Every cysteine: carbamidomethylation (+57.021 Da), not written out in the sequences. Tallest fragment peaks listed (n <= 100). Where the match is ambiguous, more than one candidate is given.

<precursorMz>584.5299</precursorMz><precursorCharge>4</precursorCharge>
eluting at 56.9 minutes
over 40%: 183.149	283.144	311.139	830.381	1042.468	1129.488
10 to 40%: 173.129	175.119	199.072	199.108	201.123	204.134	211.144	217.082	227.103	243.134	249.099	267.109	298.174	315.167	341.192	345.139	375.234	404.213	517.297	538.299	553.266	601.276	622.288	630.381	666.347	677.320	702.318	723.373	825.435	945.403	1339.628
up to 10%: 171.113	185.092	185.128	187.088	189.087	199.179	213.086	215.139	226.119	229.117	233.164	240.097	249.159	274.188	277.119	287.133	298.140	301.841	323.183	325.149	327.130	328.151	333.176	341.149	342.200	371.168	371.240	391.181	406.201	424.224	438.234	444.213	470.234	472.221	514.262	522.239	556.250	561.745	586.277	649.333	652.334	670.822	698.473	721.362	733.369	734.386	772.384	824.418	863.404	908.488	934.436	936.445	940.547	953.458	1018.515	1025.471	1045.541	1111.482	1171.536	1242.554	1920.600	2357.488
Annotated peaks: y11+ at 1129.488, y10+ at 1042.468, y8+ at 830.381, a2+ at 283.144, b2+ at 311.139, y3+ at 341.192, int(PIS) at 298.174, b4+ at 553.266, y2+ at 204.134, y9+ at 945.403, y6+ at 702.318, y5+ at 601.276, int(SEQ) at 345.139, y13+ at 1339.628, y4+ at 470.234, b3+ at 424.224, y11-H2O+ at 1111.482, b5+ at 652.334, b6-H2O+ at 721.362, y11-H2O++ at 556.250, int(SEQ-H2O) at 327.130, y3-H2O+ at 323.183, int(LEV) at 342.200
Candidate sequences:
1) FYLEVSEQPISPDGATMEHGK (99%)
Elemental formula: C103H155N25O35S
Precursor error: +2.9 ppm
Intensity explained: 43%
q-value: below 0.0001
Protein match: Multicopper oxidase (SMACR_03042, A0A8S8ZTW7)
Residues: 162-182
Protein's organism: Sordaria macrospora
Stretches of unproven order: F1-Y2, S6-Q8, P9-I10, G14-A15, G20-K21

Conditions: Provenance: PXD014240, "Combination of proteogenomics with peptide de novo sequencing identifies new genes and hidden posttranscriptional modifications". Source species: Sordaria macrospora. The sample: strain: R19027 (wild type); genotype: wild type; genome: PRJNA391581; material: mycelium; time: 7 days; medium: BMM liquid medium; method: trypsin digestion, pH 8. Digestion protease: trypsin.